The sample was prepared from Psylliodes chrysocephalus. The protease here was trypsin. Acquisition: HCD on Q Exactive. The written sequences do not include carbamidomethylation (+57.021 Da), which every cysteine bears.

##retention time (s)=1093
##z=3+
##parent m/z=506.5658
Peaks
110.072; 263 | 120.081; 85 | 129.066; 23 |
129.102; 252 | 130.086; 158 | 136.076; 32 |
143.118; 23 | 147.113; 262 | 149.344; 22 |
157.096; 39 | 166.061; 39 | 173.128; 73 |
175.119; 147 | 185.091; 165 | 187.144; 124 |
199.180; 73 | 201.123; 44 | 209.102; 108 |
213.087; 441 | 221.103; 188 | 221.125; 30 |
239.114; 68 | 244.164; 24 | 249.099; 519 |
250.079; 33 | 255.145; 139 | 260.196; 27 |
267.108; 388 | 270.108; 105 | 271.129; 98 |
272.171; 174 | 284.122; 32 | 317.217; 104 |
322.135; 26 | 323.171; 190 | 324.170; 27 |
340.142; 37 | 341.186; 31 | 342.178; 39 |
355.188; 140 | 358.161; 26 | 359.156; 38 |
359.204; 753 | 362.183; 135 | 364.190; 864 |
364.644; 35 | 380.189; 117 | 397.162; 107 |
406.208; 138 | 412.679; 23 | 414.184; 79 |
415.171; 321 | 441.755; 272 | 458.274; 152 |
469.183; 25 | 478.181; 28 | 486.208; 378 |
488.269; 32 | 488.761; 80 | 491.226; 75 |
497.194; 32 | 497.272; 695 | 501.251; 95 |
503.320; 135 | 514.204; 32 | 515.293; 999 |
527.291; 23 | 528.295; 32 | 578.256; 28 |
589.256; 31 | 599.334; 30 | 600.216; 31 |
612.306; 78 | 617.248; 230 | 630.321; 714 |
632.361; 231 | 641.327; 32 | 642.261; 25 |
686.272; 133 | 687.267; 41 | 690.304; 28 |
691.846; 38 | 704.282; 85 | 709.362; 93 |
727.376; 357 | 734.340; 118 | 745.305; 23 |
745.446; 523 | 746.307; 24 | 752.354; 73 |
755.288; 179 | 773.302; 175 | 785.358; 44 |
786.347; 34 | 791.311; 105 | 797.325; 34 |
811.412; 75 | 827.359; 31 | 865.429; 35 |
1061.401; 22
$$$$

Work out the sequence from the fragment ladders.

For precursor m/z 506.5658 and charge 3+: neutral mass 1516.676 Da.

y ladder, starting at 19.018 for water plus a proton, read from the C-terminus:
y1 175.119: +156.101 = R
y2 272.171: +97.052 = P
y3 359.204: +87.033 = S
y4 458.274: +99.070 = V
y5 515.293: +57.019 = G
y6 630.321: +115.028 = D
y7 727.376: +97.055 = P
Subtracting the last y ion from MH+: 790.31 = a stretch that the mass alone does not identify

b series, N-terminal residue first, counted from a proton (1.007):
b 415.171: +414.164 = a stretch that the mass alone does not identify
b 486.208: +71.037 = A
b 617.248: +131.040 = M
b 704.282: +87.034 = S
b 791.311: +87.029 = S

Partial sequence: [414.164 Da]AMSSPDGVSPR.

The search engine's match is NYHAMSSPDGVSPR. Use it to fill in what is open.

Gap 414.164 -> NYH (414.165)
The whole peptide comes to 1516.673 Da, against 1516.676 measured.

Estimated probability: 99%
What each peak is: 175.12 [y1 +R], 272.17 [y2 +P], 359.20 [y3 +S], 458.27 [y4 +V], 515.29 [y5 +G], 630.32 [y6 +D], 727.38 [y7 +P], 364.19 [y7^2], 415.17 [b3 +NYH], 486.21 [b4 +A], 617.25 [b5 +M], 704.28 [b6 +S], 791.31 [b7 +S], 255.15 [y2-NH3], 342.18 [y3-NH3], 221.13 [y4-NH3^2], 612.31 [y6-H2O], 709.36 [y7-H2O], 355.19 [y7-H2O^2], 397.16 [b3-H2O], 469.18 [b4-NH3], 600.22 [b5-NH3], 686.27 [b6-H2O], 687.27 [b6-NH3], 773.30 [b7-H2O], 589.26 [a5], 129.10 [GV-CO internal], 157.10 [GV internal], 185.09 [SP internal], 209.10 [HA internal], 213.09 [PD internal], 270.11 [PDG internal], 340.14 [HAM internal], 359.16 [DGVS internal], 110.07 [immonium H], 136.08 [immonium Y]